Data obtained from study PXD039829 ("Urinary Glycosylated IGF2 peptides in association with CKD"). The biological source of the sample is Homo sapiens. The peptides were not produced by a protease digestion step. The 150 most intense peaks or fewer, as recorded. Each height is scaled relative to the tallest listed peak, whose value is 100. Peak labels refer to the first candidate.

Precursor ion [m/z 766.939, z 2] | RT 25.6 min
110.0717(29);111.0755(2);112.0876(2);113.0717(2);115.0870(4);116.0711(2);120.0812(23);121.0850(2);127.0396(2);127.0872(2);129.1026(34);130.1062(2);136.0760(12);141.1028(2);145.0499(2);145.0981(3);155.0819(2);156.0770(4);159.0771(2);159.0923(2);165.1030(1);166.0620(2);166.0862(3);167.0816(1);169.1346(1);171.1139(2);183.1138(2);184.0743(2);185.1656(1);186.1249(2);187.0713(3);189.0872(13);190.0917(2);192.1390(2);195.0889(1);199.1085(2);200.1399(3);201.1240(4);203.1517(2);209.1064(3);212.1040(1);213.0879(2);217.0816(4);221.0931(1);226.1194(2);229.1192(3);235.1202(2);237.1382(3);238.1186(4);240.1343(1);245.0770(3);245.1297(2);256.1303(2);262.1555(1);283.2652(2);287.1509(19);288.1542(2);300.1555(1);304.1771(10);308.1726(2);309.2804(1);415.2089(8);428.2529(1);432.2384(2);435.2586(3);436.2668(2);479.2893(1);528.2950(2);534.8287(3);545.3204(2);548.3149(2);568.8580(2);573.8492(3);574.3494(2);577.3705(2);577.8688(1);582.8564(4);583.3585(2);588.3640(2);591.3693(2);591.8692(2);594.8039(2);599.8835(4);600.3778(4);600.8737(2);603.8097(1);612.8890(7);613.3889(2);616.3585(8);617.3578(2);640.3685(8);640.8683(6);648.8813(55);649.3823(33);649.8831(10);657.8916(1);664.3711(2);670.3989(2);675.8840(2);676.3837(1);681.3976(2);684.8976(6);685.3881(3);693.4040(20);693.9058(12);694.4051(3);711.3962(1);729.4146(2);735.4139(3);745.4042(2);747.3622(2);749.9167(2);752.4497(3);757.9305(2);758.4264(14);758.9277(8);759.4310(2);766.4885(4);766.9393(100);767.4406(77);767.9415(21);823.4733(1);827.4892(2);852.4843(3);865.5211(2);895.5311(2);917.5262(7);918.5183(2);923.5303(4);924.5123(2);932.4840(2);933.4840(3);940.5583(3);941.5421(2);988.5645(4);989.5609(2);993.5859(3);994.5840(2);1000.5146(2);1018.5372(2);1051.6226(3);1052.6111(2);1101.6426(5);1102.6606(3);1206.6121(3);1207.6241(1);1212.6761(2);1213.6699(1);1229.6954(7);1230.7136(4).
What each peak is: 112.09 -> imm(R-NH3); 120.08 -> imm(F); 121.09 -> imm(F) M+1; 159.08 -> int(DA-CO); 166.09 -> y1+; 187.07 -> int(DA); 200.14 -> int(AK); 201.12 -> int(LD-CO); 229.12 -> int(LD); 287.15 -> b2-NH3+; 288.15 -> b2-NH3+ M+1; 300.16 -> int(LDA); 304.18 -> b2+; 415.21 -> b3-NH3+; 428.25 -> int(AKLD); 432.24 -> b3+; 435.26 -> b7++; 528.30 -> b4-NH3+; 534.83 -> b9++; 545.32 -> b4+; 582.86 -> b10-NH3++; 583.36 -> b10-NH3++ M+1; 588.36 -> a5+; 591.37 -> b10++; 591.87 -> b10++ M+1; 616.36 -> b5+; 617.36 -> b5+ M+1; 640.37 -> b11-NH3++; 640.87 -> b11-NH3++ M+1; 648.88 -> b11++; 649.38 -> b11++ M+1; 649.88 -> b11++ M+2; 664.37 -> y6+; 675.88 -> b12-NH3++; 676.38 -> b12-NH3++ M+1; 684.90 -> y12-NH3++; 693.40 -> y12++; 693.91 -> y12++ M+1; 694.41 -> y12++ M+2; 757.93 -> parent-H2O++; 758.43 -> parent-NH3++; 758.93 -> parent-NH3++ M+1; 759.43 -> parent-NH3++ M+2; 766.94 -> parent++; 767.44 -> parent++ M+1; 767.94 -> parent++ M+2; 852.48 -> b7-NH3+; 917.53 -> y8+; 923.53 -> b8-NH3+; 940.56 -> b8+; 988.56 -> y9+; 989.56 -> y9+ M+1; 1051.62 -> b9-NH3+; 1101.64 -> y10+; 1212.68 -> y11-NH3+; 1213.67 -> y11-NH3+ M+1; 1229.70 -> y11+
Proposed peptide: FRQLAPRAKLDAF
Conf.: 99%
Other contenders: none close
Monoisotopic mass: 1531.8623 Da; Bonds covered: 11 of 12; Species: Homo sapiens; Observed mass: 1531.863 Da